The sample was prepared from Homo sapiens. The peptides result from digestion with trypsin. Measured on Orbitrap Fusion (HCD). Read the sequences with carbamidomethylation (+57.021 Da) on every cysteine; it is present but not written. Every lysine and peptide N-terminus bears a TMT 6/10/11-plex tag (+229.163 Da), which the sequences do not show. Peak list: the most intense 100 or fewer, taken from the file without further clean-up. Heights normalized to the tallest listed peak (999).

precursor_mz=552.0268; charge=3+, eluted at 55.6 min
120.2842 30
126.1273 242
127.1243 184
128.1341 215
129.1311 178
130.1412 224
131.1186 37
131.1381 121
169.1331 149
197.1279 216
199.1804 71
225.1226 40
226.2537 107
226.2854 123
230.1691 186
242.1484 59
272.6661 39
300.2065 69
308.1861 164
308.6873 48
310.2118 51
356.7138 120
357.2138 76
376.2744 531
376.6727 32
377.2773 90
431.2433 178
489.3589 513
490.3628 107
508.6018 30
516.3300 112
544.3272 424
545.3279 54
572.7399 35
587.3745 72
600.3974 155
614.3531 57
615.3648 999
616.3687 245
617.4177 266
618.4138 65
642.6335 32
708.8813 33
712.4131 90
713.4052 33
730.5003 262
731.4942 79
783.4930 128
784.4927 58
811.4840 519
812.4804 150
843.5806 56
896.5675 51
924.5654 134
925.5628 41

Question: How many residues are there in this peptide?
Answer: It contains 11 residues.

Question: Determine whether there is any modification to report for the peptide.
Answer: The answer is no.

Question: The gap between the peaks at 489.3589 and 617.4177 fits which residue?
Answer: The two peaks differ by 128.0588; this matches glutamine (Q), residue mass 128.0586.

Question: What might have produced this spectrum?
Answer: SNLAPVILQLK - secure, 99%

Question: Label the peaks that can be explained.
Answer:
376.27	y1 +K
489.36	y2 +L
617.42	y3 +Q
730.50	y4 +L
843.58	y5 +I
431.24	b2 +SN
544.33	b3 +L
615.36	b4 +A
712.41	b5 +P
811.48	b6 +V
924.57	b7 +I
516.33	a3
783.49	a6
896.57	a7
169.13	internal PV-CO
197.13	internal PV
242.15	internal LQ
310.21	internal PVI
230.17	whole tag
126.13	tag reporter
127.12	tag reporter
128.13	tag reporter
129.13	tag reporter
130.14	tag reporter
131.14	tag reporter
377.28	y1+i
490.36	y2+i
545.33	b3+i
616.37	b4+i
784.49	a6+i
812.48	b6+i
925.56	b7+i

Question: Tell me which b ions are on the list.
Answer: b2, b3, b4, b5, b6 and b7.

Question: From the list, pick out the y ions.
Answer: y1, y2, y3, y4 and y5.

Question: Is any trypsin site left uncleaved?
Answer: No site was missed.